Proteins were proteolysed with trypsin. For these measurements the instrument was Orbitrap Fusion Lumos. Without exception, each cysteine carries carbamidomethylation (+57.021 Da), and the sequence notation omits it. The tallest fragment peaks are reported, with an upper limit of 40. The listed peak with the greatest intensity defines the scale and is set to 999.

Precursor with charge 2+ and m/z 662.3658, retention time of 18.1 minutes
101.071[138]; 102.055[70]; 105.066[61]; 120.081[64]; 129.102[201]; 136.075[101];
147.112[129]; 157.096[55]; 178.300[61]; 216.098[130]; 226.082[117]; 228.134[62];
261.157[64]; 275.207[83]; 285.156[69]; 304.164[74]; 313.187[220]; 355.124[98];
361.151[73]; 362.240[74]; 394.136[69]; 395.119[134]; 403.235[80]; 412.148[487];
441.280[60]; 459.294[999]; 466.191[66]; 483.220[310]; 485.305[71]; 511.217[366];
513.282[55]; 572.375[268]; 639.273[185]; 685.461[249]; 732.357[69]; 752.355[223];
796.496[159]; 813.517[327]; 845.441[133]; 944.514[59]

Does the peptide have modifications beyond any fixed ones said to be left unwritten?
Yes. On the peptide: cyclisation to pyroglutamate on the N-terminus.

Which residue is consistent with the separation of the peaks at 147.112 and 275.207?
With a residue mass of 128.095, lysine (K) matches the gap of 128.095.

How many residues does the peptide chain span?
Number of residues: 12.

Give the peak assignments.
mz,ion
147.112,y1
275.207,y2
362.240,y3
459.294,y4
572.375,y5
685.461,y6
813.517,y7
485.305,y9++
226.082,b2
355.124,b3
412.148,b4
511.217,b5
639.273,b6
752.355,b7
129.102,y1-H2O
441.280,y4-H2O
796.496,y7-NH3
394.136,b4-H2O
395.119,b4-NH3
483.220,a5
157.096,internal GV
228.134,internal VQ
285.156,internal GVQ
313.187,internal PSK
101.071,immonium Q
102.055,immonium E

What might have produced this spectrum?
[Gln->pyro-Glu]-QNEGVQLLPSKK
Confidence: 99%